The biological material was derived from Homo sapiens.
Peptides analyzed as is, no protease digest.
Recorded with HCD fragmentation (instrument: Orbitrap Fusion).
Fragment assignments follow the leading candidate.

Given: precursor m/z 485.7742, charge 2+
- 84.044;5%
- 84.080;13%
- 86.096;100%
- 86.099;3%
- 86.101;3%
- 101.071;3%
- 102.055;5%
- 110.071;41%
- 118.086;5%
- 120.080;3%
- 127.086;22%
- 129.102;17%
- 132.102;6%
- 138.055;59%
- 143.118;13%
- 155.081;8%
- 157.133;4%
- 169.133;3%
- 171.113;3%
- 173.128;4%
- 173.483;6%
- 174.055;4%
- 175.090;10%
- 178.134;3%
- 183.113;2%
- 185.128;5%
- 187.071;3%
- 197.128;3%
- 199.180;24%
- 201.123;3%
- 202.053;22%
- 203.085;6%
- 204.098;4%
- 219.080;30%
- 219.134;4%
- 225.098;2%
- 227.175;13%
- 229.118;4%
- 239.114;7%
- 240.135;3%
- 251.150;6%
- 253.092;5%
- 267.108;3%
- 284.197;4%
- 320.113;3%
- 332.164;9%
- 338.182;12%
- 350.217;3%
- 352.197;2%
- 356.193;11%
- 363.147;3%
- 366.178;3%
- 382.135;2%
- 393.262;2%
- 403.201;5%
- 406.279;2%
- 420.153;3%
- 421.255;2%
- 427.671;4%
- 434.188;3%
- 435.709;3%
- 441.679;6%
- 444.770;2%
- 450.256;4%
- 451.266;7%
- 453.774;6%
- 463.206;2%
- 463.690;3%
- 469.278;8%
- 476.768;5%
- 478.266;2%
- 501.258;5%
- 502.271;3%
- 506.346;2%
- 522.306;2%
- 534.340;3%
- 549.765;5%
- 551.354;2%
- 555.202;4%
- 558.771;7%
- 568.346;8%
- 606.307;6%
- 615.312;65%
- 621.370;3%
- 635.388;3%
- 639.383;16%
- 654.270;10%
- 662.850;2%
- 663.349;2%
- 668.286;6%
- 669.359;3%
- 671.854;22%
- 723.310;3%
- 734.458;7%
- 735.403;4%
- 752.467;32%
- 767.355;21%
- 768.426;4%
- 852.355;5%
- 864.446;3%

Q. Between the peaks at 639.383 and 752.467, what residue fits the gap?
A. gap=113.084; residue=leucine or isoleucine (L/I); residue mass=113.084

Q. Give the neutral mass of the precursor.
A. With 1.00728 as the proton mass, (m/z − 1.00728) × 2 = 969.534 Da.

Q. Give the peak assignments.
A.
ion	m/z
y1 +V	118.09
y2 +T	219.13
y3 +H	356.19
y4 +L	469.28
y5 +V	568.35
y6 +A	639.38
y7 +L	752.47
y8++ +M(+15.99)	450.26
b2 +AM(+15.99)	219.08
b3 +L	332.16
b4 +A	403.20
b5 +V	502.27
y2-H2O	201.12
y3-H2O	338.18
y4-H2O	451.27
y6-H2O	621.37
y7-H2O	734.46
b2-CH4SO	155.08
b6-CH4SO	551.35
precursor-CH4SO++	453.77
precursor-H2O++	476.77
internal LAV	284.20
internal VLH	350.22
internal LHT	352.20
internal AVLH	421.26
Imm-L/I	86.10
Imm-H	110.07

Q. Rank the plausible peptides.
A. AM(+15.99)LAVLHTV
Confidence: secure, 99%

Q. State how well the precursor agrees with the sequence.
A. A theoretical m/z of 485.7731 puts the error at +2.2 ppm.